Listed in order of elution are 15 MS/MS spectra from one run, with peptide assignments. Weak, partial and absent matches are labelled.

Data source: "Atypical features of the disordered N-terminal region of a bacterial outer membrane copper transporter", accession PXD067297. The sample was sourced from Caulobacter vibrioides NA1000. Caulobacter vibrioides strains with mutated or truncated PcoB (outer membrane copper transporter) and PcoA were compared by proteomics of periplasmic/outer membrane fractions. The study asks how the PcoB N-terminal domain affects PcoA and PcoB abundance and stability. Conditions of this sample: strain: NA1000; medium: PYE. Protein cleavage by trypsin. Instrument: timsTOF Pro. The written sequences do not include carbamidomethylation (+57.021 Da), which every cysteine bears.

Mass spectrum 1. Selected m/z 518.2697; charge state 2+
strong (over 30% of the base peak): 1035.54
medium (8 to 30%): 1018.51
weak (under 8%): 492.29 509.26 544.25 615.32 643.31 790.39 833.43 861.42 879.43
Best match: RSNGEVFAR
Certainty: 90%
Mods: none
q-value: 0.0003
From protein: Phosphonates-binding protein (CCNA_00367, A0A0H3C4D8)
Organism: Caulobacter vibrioides
Fragment assignments:
492.29  y4
509.26  parent-H2O^2
544.25  b5
615.32  a6
643.31  b6
790.39  b7
833.43  a8
861.42  b8
879.43  y8
1035.54  parent

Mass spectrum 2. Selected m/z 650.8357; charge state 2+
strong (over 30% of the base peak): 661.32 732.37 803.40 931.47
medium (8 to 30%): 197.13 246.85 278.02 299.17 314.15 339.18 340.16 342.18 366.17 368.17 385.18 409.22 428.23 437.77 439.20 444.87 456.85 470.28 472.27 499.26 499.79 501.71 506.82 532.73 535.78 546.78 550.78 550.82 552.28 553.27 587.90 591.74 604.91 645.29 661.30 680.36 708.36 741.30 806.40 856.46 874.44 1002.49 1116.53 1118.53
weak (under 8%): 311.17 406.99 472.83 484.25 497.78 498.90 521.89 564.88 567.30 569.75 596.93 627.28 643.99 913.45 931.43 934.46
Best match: AINAGAAAGVSADGR
Certainty: 99%
Mods: none
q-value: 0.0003
From protein: Nickel-cobalt-cadmium resistance protein NccB (CCNA_02807, A0A0H3CAR8)
Organism: Caulobacter vibrioides
Fragment assignments:
299.17  b3
314.15  internal NAGA
409.22  b5-H2O
552.28  b7-NH3
661.32  y7
732.37  y8
803.40  y9
874.44  y10
913.45  y11-H2O
931.47  y11
1002.49  y12
1116.53  y13

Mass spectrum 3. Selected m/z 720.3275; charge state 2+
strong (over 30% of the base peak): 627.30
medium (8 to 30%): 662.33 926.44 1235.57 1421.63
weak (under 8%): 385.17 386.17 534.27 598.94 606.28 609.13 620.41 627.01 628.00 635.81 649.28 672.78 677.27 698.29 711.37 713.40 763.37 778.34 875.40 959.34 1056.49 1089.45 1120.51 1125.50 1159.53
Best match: GEPTEYTQNCIK
Certainty: 99%
Mods: only the fixed ones
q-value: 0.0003
From protein: SapC surface layer protein (CCNA_00215, A0A0H3C4Q7)
Organism: Caulobacter vibrioides
Fragment assignments:
385.17  b4
534.27  y4
627.30  y10^2
649.28  a6
662.33  y5
677.27  b6
763.37  y6
778.34  b7
926.44  y7
1235.57  y10-H2O

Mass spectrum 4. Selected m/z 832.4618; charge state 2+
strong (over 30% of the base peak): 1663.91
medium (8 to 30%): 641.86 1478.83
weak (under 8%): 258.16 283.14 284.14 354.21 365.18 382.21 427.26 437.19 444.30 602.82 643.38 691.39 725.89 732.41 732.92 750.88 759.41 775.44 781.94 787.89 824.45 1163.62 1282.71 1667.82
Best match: NAPVPNNQKAELLQK
Certainty: 90%
Mods: none
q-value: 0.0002
From protein: Deoxyhypusine synthase-like protein (CC_0359, Q9AB72)
Organism: Caulobacter vibrioides
Fragment assignments:
283.14  b3
354.21  a4
365.18  b4-NH3
382.21  b4
427.26  internal AELL
641.86  y11^2
691.39  y12^2
759.41  b14^2
775.44  y14^2
1282.71  y11
1478.83  y13
1663.91  parent

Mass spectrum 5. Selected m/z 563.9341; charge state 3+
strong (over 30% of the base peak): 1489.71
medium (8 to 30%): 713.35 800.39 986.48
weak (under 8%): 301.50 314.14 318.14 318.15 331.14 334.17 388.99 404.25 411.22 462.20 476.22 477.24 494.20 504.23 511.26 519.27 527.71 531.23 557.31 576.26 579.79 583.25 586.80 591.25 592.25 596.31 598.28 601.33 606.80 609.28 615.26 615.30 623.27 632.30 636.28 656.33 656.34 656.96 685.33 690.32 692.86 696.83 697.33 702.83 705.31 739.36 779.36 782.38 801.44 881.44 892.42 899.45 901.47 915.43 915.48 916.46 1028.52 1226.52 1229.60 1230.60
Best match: AEPYGWSVSGHDGTVK
Certainty: 99%
Mods: none
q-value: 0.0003
From protein: M61 glycyl aminopeptidase (CCNA_02622, A0A0H3CCL1)
Organism: Caulobacter vibrioides
Fragment assignments:
318.15  internal PYG
331.14  internal GWS
404.25  y4
494.20  internal YGWS
519.27  y5
586.80  y11^2
591.25  internal PYGWS
615.30  y12^2
656.34  y6
696.83  y13^2
713.35  y7
782.38  y8-H2O
800.39  y8
881.44  y9-H2O
899.45  y9
986.48  y10
1229.60  y12
1230.60  y12+i
1489.71  y14

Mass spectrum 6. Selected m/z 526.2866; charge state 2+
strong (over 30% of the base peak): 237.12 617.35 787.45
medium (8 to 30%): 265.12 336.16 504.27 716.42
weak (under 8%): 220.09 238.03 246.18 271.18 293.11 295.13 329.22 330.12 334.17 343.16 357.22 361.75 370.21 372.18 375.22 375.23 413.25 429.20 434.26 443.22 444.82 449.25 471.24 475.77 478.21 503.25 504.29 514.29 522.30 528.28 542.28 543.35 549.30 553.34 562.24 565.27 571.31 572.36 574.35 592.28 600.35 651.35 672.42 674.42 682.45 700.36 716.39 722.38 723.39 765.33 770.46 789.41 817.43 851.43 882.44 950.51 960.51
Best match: TYAVLEEVK
Certainty: 99%
Mods: none
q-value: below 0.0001
From protein: Leucine-responsive regulatory family protein PutR (putR, A0A0H3C6G2)
Organism: Caulobacter vibrioides
Fragment assignments:
237.12  a2
246.18  y2
265.12  b2
334.17  internal YAV
336.16  b3
357.22  y3-H2O
372.18  internal LEE
375.22  y3
504.27  y4
617.35  y5
716.42  y6
787.45  y7
950.51  y8

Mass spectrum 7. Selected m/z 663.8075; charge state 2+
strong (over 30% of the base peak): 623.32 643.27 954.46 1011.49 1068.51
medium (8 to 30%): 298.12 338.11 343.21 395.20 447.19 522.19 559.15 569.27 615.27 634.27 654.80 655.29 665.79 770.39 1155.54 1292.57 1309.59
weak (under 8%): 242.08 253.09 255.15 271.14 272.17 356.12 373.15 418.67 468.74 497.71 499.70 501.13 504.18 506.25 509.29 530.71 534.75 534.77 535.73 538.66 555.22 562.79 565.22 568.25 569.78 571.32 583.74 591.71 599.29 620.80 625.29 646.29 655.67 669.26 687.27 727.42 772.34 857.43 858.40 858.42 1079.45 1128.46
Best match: GNSGGPSFDIYGR
Certainty: 99%
Mods: none
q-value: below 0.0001
From protein: DegP/HtrA-family serine protease (CCNA_02846, A0A0H3CA51)
Organism: Caulobacter vibrioides
Fragment assignments:
242.08  b3-NH3
298.12  b4-H2O
356.12  b5-NH3
373.15  b5
395.20  y3
447.19  internal PSFD
468.74  y8-H2O^2
506.25  y9^2
534.75  y10^2
569.27  y11-H2O^2
623.32  y5
654.80  parent-H2O^2
655.29  parent-NH3^2
687.27  b8-NH3
770.39  y6
857.43  y7
954.46  y8
1011.49  y9
1068.51  y10
1155.54  y11

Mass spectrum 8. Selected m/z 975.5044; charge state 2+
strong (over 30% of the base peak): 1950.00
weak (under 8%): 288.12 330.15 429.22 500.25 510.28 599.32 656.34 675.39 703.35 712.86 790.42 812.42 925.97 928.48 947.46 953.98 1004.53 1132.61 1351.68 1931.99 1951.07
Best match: VPMTVAGYQTLDEELKR
Certainty: 90%
Mods: none
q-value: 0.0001
From protein: Transcription elongation factor GreA (greA, B8H1V7)
Organism: Caulobacter vibrioides
Fragment assignments:
429.22  b4
510.28  b5-H2O
599.32  b6
656.34  b7
703.35  y12-NH3^2
925.97  y16^2
947.46  b9
1351.68  y11
1950.00  parent

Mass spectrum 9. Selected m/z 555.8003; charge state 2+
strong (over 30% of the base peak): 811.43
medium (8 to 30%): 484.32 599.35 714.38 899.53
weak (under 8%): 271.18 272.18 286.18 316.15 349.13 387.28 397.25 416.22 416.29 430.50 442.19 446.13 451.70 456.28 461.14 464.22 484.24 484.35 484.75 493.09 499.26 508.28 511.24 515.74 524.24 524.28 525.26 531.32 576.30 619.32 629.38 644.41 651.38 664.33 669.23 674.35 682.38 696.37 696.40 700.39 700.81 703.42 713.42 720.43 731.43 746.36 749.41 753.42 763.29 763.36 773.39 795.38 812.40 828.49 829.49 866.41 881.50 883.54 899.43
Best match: LWPDDPVLR
Certainty: 99%
Mods: none
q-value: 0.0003
From protein: Glutathione S-transferase (CCNA_02569, A0A0H3CA44)
Organism: Caulobacter vibrioides
Fragment assignments:
271.18  y2-NH3
272.18  a2
387.28  y3
484.32  y4
499.26  y8^2
599.35  y5
696.37  y6-H2O
714.38  y6
811.43  y7

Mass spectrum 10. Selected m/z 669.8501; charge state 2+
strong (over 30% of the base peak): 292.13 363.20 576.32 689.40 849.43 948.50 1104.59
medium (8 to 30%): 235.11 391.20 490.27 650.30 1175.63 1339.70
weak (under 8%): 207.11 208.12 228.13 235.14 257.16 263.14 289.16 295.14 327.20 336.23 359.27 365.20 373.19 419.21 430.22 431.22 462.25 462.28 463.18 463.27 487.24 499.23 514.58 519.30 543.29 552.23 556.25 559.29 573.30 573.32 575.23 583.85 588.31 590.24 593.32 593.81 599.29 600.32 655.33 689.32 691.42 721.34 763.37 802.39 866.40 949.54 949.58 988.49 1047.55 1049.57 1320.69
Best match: YAGVVCLGCVIK
Certainty: 99%
Mods: only the fixed ones
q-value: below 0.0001
From protein: 6,7-dimethyl-8-ribityllumazine synthase 1 (ribH1, Q9A9S4)
Organism: Caulobacter vibrioides
Fragment assignments:
207.11  a2
228.13  internal AGV
235.11  b2
292.13  b3
327.20  internal AGVV
359.27  y3
363.20  a4
373.19  b4-H2O
391.20  b4
490.27  b5
519.30  y4
559.29  y5-NH3
576.32  y5
588.31  y11^2
650.30  b6
689.40  y6
763.37  b7
802.39  b8-H2O
849.43  y7
948.50  y8
1047.55  y9
1104.59  y10
1175.63  y11

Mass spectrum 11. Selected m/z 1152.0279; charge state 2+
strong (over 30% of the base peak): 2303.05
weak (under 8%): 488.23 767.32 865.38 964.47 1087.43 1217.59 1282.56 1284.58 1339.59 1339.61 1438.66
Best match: TGETVYDVVGPVCETGDTFTR
Certainty: 90%
Mods: only the fixed ones
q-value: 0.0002
From protein: Diaminopimelate decarboxylase (lysA, A0A0H3C9G7)
Organism: Caulobacter vibrioides
Fragment assignments:
488.23  b5
865.38  b8
964.47  b9
1217.59  b12
1282.56  y11
1339.59  y12
1438.66  y13
2303.05  parent

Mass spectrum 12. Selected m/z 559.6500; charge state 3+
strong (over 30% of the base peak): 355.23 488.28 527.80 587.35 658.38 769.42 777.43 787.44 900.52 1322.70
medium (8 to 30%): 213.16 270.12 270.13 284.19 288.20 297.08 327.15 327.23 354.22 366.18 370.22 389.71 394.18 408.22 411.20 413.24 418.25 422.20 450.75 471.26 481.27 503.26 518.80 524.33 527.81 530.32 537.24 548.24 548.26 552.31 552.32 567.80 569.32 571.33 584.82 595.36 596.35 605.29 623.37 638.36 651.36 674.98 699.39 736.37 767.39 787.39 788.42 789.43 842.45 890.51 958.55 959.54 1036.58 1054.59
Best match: LVAAPGNPGIEAVAELR
Certainty: 99%
Mods: none
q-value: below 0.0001
From protein: Phosphoribosylamine--glycine ligase (purD, Q9ABD2)
Organism: Caulobacter vibrioides
Fragment assignments:
213.16  b2
284.19  b3
288.20  y2
355.23  b4
413.24  internal IEAV
450.75  y8^2
471.26  y4-NH3
488.28  y4
518.80  y10-H2O^2
527.80  y10^2
584.82  y11^2
587.35  y5
658.38  y6
769.42  y7-H2O
777.43  b9
787.44  y7
890.51  b10
900.52  y8
1036.58  y10-H2O
1054.59  y10
1322.70  y13

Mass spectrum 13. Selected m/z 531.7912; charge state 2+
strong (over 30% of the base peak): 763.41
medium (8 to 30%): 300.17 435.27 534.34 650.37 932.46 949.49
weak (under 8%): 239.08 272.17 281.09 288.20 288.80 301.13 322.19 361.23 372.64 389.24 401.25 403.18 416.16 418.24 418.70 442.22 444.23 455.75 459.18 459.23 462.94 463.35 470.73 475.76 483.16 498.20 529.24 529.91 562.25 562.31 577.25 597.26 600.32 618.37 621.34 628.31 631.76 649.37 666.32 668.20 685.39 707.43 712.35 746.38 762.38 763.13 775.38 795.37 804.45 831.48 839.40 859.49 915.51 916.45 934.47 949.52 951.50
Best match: LWNDVFIR
Certainty: 65%
Close rivals: LWNDVFLR 30%
Fragment assignments for the leading candidate:
272.17  a2
300.17  b2
416.16  internal WND
418.24  y3-NH3
435.27  y3
529.24  b4
534.34  y4
600.32  a5
628.31  b5
649.37  y5
746.38  y6-NH3
763.41  y6
775.38  b6
932.46  y7-NH3
949.49  y7

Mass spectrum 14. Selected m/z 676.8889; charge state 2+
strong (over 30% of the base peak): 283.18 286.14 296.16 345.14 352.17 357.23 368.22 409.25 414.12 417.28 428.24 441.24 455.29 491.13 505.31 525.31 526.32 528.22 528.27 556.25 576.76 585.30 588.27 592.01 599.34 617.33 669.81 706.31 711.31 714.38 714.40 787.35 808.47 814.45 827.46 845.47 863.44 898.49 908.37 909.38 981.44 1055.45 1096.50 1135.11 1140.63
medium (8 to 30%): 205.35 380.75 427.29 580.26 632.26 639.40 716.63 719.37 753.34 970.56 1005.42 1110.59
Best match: IVELALPNELGGK
Certainty: 90%
Mods: none
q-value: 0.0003
From protein: histidine kinase (CCNA_02637, A0A0H3CB45)
Organism: Caulobacter vibrioides
Fragment assignments:
427.29  a4
441.24  y9-NH3^2
455.29  b4
526.32  b5
617.33  y6
639.40  b6
714.38  y7
827.46  y8
898.49  y9
1140.63  y11

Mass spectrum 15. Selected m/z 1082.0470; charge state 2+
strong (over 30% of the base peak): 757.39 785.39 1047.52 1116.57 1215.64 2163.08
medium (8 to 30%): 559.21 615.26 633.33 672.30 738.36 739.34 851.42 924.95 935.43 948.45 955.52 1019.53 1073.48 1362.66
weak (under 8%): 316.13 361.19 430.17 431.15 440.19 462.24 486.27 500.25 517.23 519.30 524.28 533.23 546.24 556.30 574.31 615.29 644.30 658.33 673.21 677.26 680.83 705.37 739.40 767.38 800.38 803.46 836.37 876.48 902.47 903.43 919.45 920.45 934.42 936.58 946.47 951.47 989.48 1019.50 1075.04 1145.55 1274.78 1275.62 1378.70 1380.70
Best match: AGDEWILYVPPALGYGAQDK
Certainty: 90%
Mods: none
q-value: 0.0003
From protein: Peptidyl-prolyl cis-trans isomerase (CCNA_03751, A0A0H3CFU0)
Organism: Caulobacter vibrioides
Fragment assignments:
316.13  internal EW
500.25  y5-H2O
559.21  b5
672.30  b6
757.39  a7
767.38  b7-H2O
785.39  b7
851.42  y8
948.45  b8
1019.53  y10
1047.52  b9
1116.57  y11
1215.64  y12
1378.70  y13
2163.08  parent